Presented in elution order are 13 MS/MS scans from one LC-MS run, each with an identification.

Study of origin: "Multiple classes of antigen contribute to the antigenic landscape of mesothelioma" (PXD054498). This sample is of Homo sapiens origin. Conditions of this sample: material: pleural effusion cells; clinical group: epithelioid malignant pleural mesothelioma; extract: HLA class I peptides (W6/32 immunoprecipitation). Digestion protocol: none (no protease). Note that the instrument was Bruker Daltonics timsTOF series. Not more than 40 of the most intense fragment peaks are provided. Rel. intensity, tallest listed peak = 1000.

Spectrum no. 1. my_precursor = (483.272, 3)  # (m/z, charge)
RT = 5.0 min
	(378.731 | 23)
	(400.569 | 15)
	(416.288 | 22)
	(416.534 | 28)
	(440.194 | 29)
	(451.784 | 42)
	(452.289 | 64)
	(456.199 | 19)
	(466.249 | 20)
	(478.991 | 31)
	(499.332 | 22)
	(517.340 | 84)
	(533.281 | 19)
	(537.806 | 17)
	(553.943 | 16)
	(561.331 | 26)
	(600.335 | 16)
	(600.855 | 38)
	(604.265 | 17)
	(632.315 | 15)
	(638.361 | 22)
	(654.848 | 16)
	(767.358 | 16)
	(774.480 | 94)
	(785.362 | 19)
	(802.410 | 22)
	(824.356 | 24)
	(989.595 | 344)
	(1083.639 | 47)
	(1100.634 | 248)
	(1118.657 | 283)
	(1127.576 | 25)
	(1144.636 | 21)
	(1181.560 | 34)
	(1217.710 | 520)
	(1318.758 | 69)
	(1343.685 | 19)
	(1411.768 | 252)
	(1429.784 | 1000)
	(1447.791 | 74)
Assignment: ETVESKEKTLKR
Chance of being right: 99%
Not ruled out: none in contention
Organism: Homo sapiens
Fragment annotation: 416.288 y3 | 517.340 y4 | 774.480 y6 | 451.784 y7^2+ | 989.595 y8 | 1118.657 y9 | 1217.710 y10 | 1318.758 y11 | 466.249 b8^2+ | 499.332 y4-18 | 378.731 y6-18^2+ | 1100.634 y9-18 | 600.335 y10-18^2+ | 600.855 y10-17^2+ | 785.362 b7-18 | 1127.576 b10-18 | 1447.791 precursor

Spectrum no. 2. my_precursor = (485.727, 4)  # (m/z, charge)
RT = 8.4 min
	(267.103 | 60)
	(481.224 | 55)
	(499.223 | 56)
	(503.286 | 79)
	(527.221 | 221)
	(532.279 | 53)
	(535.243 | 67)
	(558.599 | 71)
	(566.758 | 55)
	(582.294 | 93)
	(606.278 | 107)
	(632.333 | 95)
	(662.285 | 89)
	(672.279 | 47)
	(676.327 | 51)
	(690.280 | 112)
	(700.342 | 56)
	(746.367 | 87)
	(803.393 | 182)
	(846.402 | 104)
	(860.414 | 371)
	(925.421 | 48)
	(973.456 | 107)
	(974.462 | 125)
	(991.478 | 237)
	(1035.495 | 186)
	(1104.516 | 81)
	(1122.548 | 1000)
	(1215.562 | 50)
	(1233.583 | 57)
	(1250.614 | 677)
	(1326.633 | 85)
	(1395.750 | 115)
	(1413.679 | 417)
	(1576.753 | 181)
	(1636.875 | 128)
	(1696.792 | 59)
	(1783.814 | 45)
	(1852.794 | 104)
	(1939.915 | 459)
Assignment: HEPYYKMQTRAGSRES
Chance of being right: 99%
Not ruled out: none in contention
Organism: Homo sapiens
Fragment annotation: 535.243 y5 | 606.278 y6 | 991.478 y9 | 1250.614 y11 | 1413.679 y12 | 1576.753 y13 | 558.599 y14^3+ | 267.103 b2 | 527.221 b4 | 690.280 b5 | 846.402 y8-17 | 973.456 y9-18 | 974.462 y9-17 | 1104.516 y10-18 | 1233.583 y11-17 | 672.279 b5-18 | 499.223 a4 | 662.285 a5 | 481.224 precursor-18^4+

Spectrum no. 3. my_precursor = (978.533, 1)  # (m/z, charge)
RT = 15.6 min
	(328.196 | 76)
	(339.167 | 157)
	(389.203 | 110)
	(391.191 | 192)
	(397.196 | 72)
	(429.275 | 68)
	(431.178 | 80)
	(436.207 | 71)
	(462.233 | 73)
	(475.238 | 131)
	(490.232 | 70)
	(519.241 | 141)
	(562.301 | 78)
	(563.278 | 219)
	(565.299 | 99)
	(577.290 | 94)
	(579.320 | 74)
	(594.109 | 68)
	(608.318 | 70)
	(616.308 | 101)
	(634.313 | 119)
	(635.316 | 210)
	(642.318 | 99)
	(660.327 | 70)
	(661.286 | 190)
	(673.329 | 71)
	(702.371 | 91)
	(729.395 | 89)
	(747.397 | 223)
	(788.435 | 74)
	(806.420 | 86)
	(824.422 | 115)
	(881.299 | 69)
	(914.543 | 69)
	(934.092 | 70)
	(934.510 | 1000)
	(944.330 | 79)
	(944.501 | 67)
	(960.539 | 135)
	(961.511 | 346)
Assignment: TAVQYAIGR
Chance of being right: 99%
Not ruled out: none in contention
Organism: Homo sapiens
Fragment annotation: 579.320 y5 | 563.278 b5 | 634.313 b6 | 747.397 b7 | 616.308 b6-18 | 391.191 int VQY | 462.233 int AVQY

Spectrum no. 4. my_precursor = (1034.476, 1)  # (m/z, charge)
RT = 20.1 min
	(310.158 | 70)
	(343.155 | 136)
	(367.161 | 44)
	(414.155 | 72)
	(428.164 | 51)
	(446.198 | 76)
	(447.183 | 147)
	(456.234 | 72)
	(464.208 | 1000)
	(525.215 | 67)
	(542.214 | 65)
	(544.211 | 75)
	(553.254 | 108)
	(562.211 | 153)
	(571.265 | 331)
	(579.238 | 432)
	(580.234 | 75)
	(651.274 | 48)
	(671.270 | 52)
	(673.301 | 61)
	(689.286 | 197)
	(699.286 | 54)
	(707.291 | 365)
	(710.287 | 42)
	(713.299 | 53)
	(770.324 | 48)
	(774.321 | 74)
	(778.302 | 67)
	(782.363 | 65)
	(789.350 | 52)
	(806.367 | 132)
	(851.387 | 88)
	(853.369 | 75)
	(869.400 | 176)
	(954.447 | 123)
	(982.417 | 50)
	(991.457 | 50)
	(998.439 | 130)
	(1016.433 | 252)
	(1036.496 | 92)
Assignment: EVVQDPNSF
Chance of being right: 99%
Not ruled out: none in contention
Organism: Homo sapiens
Fragment annotation: 367.161 y3 | 464.208 y4 | 579.238 y5 | 707.291 y6 | 806.367 y7 | 456.234 b4 | 571.265 b5 | 782.363 b7 | 869.400 b8 | 446.198 y4-18 | 447.183 y4-17 | 562.211 y5-17 | 689.286 y6-18 | 789.350 y7-17 | 553.254 b5-18 | 651.274 b6-17 | 851.387 b8-18 | 1016.433 precursor-18 | 343.155 int VQD | 414.155 int DPNS | 580.234 y5 13C

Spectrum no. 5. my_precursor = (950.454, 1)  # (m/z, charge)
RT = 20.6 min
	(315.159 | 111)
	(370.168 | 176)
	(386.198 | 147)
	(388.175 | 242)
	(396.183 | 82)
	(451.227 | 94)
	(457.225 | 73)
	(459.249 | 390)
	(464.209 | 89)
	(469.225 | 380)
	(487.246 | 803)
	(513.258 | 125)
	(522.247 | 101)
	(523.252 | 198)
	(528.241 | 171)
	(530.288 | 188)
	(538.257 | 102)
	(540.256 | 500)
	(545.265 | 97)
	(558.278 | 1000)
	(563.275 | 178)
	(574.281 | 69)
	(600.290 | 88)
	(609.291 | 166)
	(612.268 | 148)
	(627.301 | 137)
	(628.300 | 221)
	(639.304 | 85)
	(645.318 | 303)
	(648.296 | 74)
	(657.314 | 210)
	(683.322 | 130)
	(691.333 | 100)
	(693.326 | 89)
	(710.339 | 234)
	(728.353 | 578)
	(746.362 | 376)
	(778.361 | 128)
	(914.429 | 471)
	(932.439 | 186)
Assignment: TASQVASTW
Chance of being right: 99%
Not ruled out: none in contention
Organism: Homo sapiens
Fragment annotation: 464.209 y4 | 563.275 y5 | 691.333 y6 | 778.361 y7 | 388.175 b4 | 487.246 b5 | 558.278 b6 | 645.318 b7 | 746.362 b8 | 545.265 y5-18 | 370.168 b4-18 | 469.225 b5-18 | 627.301 b7-18 | 628.300 b7-17 | 728.353 b8-18 | 459.249 a5 | 530.288 a6 | 932.439 precursor-18 | 315.159 int SQV | 386.198 int ASQV

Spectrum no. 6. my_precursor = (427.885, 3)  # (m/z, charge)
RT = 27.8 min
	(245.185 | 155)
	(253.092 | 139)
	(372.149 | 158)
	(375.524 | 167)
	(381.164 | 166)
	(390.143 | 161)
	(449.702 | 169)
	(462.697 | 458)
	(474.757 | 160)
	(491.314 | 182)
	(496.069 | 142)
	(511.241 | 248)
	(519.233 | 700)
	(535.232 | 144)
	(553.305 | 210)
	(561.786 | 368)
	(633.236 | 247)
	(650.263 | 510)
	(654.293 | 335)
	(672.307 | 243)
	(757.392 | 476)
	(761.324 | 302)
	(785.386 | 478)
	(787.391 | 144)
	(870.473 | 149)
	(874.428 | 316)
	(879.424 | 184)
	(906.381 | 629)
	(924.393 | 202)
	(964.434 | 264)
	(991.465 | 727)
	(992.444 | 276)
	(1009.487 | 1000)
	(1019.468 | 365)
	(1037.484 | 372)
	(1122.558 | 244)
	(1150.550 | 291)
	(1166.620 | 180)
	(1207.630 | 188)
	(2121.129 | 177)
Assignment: DHHENKYLLL
Chance of being right: 99%
Not ruled out: none in contention
Organism: Homo sapiens
Fragment annotation: 245.185 y2 | 1166.620 y9 | 253.092 b2 | 390.143 b3 | 633.236 b5 | 761.324 b6 | 381.164 b6^2+ | 924.393 b7 | 462.697 b7^2+ | 1037.484 b8 | 519.233 b8^2+ | 1150.550 b9 | 372.149 b3-18 | 906.381 b7-18 | 1019.468 b8-18 | 1009.487 a8 | 1122.558 a9

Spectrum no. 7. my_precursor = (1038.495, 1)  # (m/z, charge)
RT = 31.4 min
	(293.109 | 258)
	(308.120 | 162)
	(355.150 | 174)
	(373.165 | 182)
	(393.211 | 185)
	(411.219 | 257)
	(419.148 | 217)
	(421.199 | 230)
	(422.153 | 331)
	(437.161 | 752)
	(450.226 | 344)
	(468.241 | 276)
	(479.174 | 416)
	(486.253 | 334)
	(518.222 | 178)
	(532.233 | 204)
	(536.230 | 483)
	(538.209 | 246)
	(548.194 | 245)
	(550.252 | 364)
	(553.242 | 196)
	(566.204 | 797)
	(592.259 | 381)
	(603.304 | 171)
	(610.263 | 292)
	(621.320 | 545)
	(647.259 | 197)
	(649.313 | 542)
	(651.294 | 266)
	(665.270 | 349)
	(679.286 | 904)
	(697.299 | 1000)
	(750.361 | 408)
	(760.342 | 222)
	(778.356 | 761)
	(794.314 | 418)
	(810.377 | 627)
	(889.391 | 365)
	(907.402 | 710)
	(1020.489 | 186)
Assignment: EVISGYEEL
Chance of being right: 99%
Not ruled out: none in contention
Organism: Homo sapiens
Fragment annotation: 553.242 y4 | 610.263 y5 | 697.299 y6 | 810.377 y7 | 486.253 b5 | 649.313 b6 | 778.356 b7 | 907.402 b8 | 592.259 y5-18 | 679.286 y6-18 | 411.219 b4-18 | 468.241 b5-18 | 760.342 b7-18 | 889.391 b8-18 | 621.320 a6 | 750.361 a7 | 1020.489 precursor-18 | 293.109 int YE | 308.120 int SGY | 421.199 int ISGY | 422.153 int YEE | 437.161 int SGYE | 479.174 int GYEE

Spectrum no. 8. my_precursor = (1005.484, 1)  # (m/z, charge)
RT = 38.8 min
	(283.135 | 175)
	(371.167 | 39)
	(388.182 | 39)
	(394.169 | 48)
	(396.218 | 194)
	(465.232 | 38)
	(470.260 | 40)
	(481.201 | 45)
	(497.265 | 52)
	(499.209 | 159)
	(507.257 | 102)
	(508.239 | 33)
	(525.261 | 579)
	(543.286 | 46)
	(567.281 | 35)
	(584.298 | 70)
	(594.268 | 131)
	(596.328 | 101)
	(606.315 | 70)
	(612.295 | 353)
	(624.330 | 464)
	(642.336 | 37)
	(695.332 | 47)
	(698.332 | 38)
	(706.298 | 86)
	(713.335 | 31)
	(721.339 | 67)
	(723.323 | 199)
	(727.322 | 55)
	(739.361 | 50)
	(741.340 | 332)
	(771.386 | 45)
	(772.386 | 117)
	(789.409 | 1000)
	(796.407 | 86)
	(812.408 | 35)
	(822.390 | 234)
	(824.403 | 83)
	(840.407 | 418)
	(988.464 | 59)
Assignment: DTPGQIEVF
Chance of being right: 99%
Not ruled out: none in contention
Organism: Homo sapiens
Fragment annotation: 789.409 y7 | 499.209 b5 | 612.295 b6 | 741.340 b7 | 840.407 b8 | 772.386 y7-17 | 481.201 b5-18 | 723.323 b7-18 | 822.390 b8-18 | 584.298 a6 | 713.335 a7 | 812.408 a8 | 988.464 precursor-17 | 283.135 int PGQ | 396.218 int PGQI | 470.260 int QIEV | 525.261 int PGQIE | 624.330 int PGQIEV

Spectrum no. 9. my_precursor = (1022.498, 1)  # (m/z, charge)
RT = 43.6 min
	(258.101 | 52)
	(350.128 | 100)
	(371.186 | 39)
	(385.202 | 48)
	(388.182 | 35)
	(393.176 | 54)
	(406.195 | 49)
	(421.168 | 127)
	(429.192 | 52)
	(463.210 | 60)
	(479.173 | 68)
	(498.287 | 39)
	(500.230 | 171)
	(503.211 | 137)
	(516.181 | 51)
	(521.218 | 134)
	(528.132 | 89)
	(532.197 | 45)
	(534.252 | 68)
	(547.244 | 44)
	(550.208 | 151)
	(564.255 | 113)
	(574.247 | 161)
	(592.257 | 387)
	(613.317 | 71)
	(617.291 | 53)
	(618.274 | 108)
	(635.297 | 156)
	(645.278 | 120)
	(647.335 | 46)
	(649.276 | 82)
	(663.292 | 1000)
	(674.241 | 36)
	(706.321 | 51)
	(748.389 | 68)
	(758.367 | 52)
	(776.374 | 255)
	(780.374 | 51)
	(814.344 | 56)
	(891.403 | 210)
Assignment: EIYDAAIDL
Chance of being right: 99%
Not ruled out: none in contention
Organism: Homo sapiens
Fragment annotation: 780.374 y7 | 406.195 b3 | 521.218 b4 | 592.257 b5 | 663.292 b6 | 776.374 b7 | 891.403 b8 | 503.211 b4-18 | 574.247 b5-18 | 645.278 b6-18 | 758.367 b7-18 | 564.255 a5 | 635.297 a6 | 748.389 a7 | 350.128 int YDA | 371.186 int DAAI | 421.168 int YDAA | 463.210 int IYDA

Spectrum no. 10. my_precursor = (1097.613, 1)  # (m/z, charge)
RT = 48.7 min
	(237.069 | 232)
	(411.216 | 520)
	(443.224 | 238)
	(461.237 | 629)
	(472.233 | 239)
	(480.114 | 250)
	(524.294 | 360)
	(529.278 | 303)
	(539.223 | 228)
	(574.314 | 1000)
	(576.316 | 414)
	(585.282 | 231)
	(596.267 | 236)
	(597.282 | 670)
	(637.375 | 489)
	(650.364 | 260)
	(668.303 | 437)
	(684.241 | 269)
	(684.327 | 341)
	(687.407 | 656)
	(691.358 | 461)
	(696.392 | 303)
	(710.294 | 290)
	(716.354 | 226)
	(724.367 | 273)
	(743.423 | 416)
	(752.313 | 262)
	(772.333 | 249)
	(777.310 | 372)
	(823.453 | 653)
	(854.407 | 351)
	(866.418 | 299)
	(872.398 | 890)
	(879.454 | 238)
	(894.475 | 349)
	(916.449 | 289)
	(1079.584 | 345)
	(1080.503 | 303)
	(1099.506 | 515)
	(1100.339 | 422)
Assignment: DVVFLITKY
Chance of being right: 90%
Not ruled out: none in contention
Organism: Homo sapiens
Fragment annotation: 411.216 y3 | 524.294 y4 | 637.375 y5 | 461.237 b4 | 574.314 b5 | 687.407 b6 | 443.224 b4-18 | 1079.584 precursor-18

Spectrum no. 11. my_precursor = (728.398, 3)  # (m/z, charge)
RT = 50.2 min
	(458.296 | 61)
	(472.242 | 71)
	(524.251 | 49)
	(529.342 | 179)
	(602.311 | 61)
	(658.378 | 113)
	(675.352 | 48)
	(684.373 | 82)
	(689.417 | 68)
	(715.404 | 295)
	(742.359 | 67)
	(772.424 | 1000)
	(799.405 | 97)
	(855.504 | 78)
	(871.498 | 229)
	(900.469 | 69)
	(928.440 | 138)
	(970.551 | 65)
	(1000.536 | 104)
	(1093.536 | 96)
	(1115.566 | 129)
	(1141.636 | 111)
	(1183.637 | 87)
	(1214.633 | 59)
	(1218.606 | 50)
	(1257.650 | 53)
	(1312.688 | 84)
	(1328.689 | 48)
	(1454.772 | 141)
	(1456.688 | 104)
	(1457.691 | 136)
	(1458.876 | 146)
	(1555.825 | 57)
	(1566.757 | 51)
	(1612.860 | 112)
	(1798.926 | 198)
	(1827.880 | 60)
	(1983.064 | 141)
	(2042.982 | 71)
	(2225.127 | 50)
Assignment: VTALWGKVNVDEVGGEALGRL
Chance of being right: 99%
Not ruled out: none in contention
Organism: Homo sapiens
Fragment annotation: 458.296 y4 | 529.342 y5 | 658.378 y6 | 715.404 y7 | 772.424 y8 | 871.498 y9 | 1000.536 y10 | 1115.566 y11 | 1214.633 y12 | 1328.689 y13 | 1555.825 y15 | 1612.860 y16 | 1798.926 y17 | 1983.064 y19 | 855.504 b8 | 1183.637 b11 | 1312.688 b12

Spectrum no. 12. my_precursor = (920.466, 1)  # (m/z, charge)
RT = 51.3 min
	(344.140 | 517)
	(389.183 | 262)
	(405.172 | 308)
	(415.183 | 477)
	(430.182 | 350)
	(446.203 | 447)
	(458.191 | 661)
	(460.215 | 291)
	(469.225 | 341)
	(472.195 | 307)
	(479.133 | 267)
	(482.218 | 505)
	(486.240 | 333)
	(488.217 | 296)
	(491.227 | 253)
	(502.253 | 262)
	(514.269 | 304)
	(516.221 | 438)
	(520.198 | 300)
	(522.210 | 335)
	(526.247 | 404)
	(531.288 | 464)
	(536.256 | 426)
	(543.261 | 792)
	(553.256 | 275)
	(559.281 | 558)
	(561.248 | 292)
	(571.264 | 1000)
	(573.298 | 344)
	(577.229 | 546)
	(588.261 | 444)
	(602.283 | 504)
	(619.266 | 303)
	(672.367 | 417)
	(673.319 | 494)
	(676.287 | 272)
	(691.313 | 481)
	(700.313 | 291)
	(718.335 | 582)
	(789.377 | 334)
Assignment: GVIDDAFAL
Chance of being right: 99%
Not ruled out: none in contention
Organism: Homo sapiens
Fragment annotation: 536.256 y5 | 571.264 b6 | 718.335 b7 | 789.377 b8 | 482.218 b5-18 | 553.256 b6-18 | 700.313 b7-18 | 344.140 int IDD | 405.172 int DAFA | 415.183 int IDDA

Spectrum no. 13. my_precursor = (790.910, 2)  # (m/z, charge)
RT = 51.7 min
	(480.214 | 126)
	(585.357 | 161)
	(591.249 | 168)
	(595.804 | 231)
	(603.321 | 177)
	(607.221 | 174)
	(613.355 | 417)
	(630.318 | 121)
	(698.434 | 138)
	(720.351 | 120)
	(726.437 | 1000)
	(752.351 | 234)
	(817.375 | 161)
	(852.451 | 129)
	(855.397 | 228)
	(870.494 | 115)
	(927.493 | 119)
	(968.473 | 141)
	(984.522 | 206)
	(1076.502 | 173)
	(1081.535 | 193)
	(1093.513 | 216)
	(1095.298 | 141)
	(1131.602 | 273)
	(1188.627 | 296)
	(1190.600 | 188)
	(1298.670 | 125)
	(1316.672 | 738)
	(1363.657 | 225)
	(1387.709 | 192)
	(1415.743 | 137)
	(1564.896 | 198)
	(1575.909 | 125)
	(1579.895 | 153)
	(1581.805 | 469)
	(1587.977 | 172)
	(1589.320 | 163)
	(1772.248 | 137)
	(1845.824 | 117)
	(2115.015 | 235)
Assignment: KEIELIGSGGFGQVF
Chance of being right: 99%
Not ruled out: none in contention
Organism: Homo sapiens
Fragment annotation: 855.397 y9 | 968.473 y10 | 1081.535 y11 | 613.355 b5 | 726.437 b6 | 870.494 b8 | 927.493 b9 | 984.522 b10 | 1131.602 b11 | 1188.627 b12 | 1316.672 b13 | 1415.743 b14 | 852.451 b8-18 | 1298.670 b13-18 | 585.357 a5 | 698.434 a6